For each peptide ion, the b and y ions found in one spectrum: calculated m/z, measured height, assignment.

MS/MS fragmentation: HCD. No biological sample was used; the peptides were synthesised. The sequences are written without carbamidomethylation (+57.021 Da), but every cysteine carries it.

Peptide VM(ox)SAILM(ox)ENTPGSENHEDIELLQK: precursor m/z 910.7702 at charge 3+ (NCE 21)
247.11 31 b2
334.14 15 b3
405.18 23 b4
518.26 31 b5
631.35 15 b6
804.90 54 y14^2+
855.42 23 y15^2+
912.44 15 y16^2+
976.96 23 y17^2+
1050.48 54 y18^2+
1050.96 62 b19^2+
1107.02 100 y19^2+
1122.52 15 b10
1163.57 46 y20^2+
1199.08 15 y21^2+
1242.60 92 y22^2+

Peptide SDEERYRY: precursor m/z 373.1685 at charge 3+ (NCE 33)
182.08 35 y1
203.07 19 b2
329.18 23 y4^2+
338.18 40 y2
393.70 59 y5^2+
458.22 100 y6^2+
501.25 38 y3
515.73 88 y7^2+

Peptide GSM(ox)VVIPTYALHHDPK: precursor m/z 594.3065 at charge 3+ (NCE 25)
145.06 4 b2
147.11 5 y1
244.17 100 y2
292.10 39 b3
391.16 26 b4
490.23 19 b5
496.25 3 y4
589.80 73 y10^2+
603.32 13 b6
633.31 3 y5
646.34 57 y11^2+
695.88 79 y12^2+
745.41 58 y13^2+
769.38 8 b14^2+
818.93 10 y14^2+
1148.60 8 b11
1178.60 9 y10

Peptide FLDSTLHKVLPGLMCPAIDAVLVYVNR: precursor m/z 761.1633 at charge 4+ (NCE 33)
175.12 24 y1
261.16 18 b2
289.16 12 y2
376.19 3 b3
388.23 24 y3
463.22 3 b4
521.29 4 b9^2+
551.29 97 y4
564.27 3 b5
571.63 6 b15^3+
577.83 4 b10^2+
650.36 100 y5
654.87 3 b12^2+
665.38 1 y12^2+
711.41 9 b13^2+
745.40 3 y13^2+
760.40 3 b21^3+
763.45 84 y6
776.93 15 b14^2+
814.41 7 b7
856.95 39 b15^2+
862.51 22 y7
867.46 4 y15^2+
885.47 4 b24^3+
905.47 4 b16^2+
933.55 10 y8
940.99 27 b17^2+
942.50 13 b8
997.53 6 b18^2+
1041.57 9 b9
1048.58 22 y9
1050.57 7 y19^2+
1055.05 15 b19^2+
1090.57 10 b20^2+
1140.10 4 b21^2+
1154.66 22 b10
1161.66 6 y10
1421.82 3 b13
1552.86 3 b14
1712.89 3 b15

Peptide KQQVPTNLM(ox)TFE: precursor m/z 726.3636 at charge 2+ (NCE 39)
148.06 43 y1
257.16 25 b2
295.13 90 y2
385.22 36 b3
398.72 4 b7^2+
455.26 13 b8^2+
484.29 100 b4
543.21 4 y4
581.34 3 b5
656.30 24 y5
682.39 13 b6
796.43 46 b7
909.52 21 b8
1056.55 3 b9

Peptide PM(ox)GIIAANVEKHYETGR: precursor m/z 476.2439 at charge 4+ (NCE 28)
175.12 8 y1
232.14 4 y2
245.10 12 b2
302.12 12 b3
313.15 8 y5^2+
333.19 25 y3
373.52 8 y9^3+
381.68 21 y6^2+
411.54 21 y10^3+
415.20 75 b4
435.22 29 y11^3+
445.73 21 y7^2+
458.90 8 y12^3+
462.23 25 y4
496.59 8 y13^3+
510.25 50 y8^2+
528.29 75 b5
553.29 12 y15^3+
559.78 54 y9^2+
599.32 67 b6
602.31 8 y16^3+
616.80 100 y10^2+
625.29 38 y5
652.32 75 y11^2+
670.36 17 b7
687.84 46 y12^2+
744.38 17 y13^2+
762.35 46 y6
784.40 12 b8
785.39 4 b14^2+
890.45 8 y7
1019.49 12 y8

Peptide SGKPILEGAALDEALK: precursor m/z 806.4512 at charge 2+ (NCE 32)
145.06 2 b2
147.11 18 y1
260.20 14 y2
273.16 33 b3
331.23 14 y3
370.21 18 b4
427.24 2 b9^2+
460.28 25 y4
462.76 2 b10^2+
483.29 25 b5
575.30 19 y5
576.82 3 b12^2+
596.38 21 b6
641.34 1 b13^2+
670.38 30 y13^2+
688.39 15 y6
725.42 16 b7
734.42 12 y14^2+
759.42 21 y7
782.44 3 b8
830.46 11 y8
853.48 6 b9
887.48 60 y9
924.51 7 b10
1016.53 51 y10
1037.60 3 b11
1129.61 60 y11
1152.63 5 b12
1242.69 14 y12
1281.67 2 b13
1339.75 100 y13
1352.71 5 b14
1465.79 2 b15

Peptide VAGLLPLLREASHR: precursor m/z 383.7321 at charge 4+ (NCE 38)
171.11 27 b2
175.12 51 y1
228.13 20 b3
312.18 6 y2
341.22 3 b4
360.21 6 y9^3+
378.20 4 y6^2+
399.21 4 y3
434.74 19 y7^2+
470.25 11 y4
491.28 37 y8^2+
539.81 100 y9^2+
596.35 20 y10^2+
599.29 12 y5
652.89 3 y11^2+
681.40 8 y12^2+

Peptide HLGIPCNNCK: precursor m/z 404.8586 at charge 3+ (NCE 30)
147.11 20 y1
251.15 52 b2
307.14 22 y2
308.17 49 b3
396.66 39 y6^2+
421.19 13 y3
421.26 100 b4
535.23 37 y4
695.26 41 y5
792.31 12 y6